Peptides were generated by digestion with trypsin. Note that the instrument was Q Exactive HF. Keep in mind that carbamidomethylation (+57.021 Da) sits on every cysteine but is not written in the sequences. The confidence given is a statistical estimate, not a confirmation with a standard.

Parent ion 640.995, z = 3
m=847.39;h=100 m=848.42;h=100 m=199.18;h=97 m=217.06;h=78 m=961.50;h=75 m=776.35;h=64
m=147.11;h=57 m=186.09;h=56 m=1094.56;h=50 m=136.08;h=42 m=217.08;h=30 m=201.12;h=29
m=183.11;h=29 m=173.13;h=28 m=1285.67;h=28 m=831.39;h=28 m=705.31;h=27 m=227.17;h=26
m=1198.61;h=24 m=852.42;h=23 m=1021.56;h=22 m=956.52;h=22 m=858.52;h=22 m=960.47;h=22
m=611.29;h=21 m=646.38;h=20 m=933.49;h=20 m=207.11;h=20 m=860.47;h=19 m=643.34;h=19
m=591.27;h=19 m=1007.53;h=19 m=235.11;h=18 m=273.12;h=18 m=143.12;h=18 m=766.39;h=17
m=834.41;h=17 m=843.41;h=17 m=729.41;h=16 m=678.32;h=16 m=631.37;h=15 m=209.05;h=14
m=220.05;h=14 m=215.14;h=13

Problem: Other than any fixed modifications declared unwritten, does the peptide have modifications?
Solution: No, nothing to report.

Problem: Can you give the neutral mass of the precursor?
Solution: That works out to 1919.963 Da: (m/z − 1.00728) × 3.

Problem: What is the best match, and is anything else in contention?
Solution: SSNKNFIGLLAANSNENK
ID confidence: confident, 99%
Other contenders: none close

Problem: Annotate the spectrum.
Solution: {"147.11": "y(1)+", "591.27": "y(5)+", "705.31": "y(6)+", "776.35": "y(7)+", "847.39": "y(8)+", "960.47": "y(9)+", "678.32": "b(6)+", "848.42": "b(8)+", "961.50": "b(9)+", "766.39": "b(15)++", "831.39": "b(8)-NH3+", "273.12": "int ANS"}

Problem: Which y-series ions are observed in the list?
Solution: y1, y5, y6, y7, y8 and y9.